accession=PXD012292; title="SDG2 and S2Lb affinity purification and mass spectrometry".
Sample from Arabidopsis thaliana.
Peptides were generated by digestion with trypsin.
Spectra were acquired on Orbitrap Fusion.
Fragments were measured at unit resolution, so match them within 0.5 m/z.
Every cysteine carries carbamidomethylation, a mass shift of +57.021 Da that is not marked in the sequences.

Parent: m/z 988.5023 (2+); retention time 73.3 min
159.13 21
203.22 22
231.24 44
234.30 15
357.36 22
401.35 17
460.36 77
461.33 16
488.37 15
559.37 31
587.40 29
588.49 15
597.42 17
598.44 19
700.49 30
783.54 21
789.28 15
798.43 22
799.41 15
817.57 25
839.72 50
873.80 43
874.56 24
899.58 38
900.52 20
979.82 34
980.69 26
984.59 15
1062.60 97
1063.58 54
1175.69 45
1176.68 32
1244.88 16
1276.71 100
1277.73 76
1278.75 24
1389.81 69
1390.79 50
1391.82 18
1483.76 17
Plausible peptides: {"VMLGWLTIYTSNHPESK": "very high, 99%"}
Molecular formula: C90H138N22O26S
Mass error: +1.4 ppm
Explained intensity: 76%
Backbone bonds with an ion: 11 of 16
Precursor neutral mass: 1974.990 Da
Order taken from the database: V1-M2, L3-G4, S11-N12, P14-E15, S16-K17
Explained peaks:
159.13 21 Imm-W
203.22 22 a2
231.24 44 b2
234.30 15 y2
357.36 22 ?
401.35 17 b4
460.36 77 y4
461.33 16 y4 13C
488.37 15 ?
559.37 31 a5
587.40 29 b5
588.49 15 ?
597.42 17 y5
598.44 19 ?
700.49 30 b6
783.54 21 b7-H2O
789.28 15 ?
798.43 22 y7
799.41 15 ?
817.57 25 ?
839.72 50 ?
873.80 43 y15²⁺
874.56 24 ?
899.58 38 y8
900.52 20 y8 13C
979.82 34 parent-H2O²⁺
980.69 26 ?
984.59 15 ?
1062.60 97 y9
1063.58 54 y9 13C
1175.69 45 y10
1176.68 32 y10 13C
1244.88 16 ?
1276.71 100 y11
1277.73 76 y11 13C
1278.75 24 ?
1389.81 69 y12
1390.79 50 y12 13C
1391.82 18 ?
1483.76 17 ?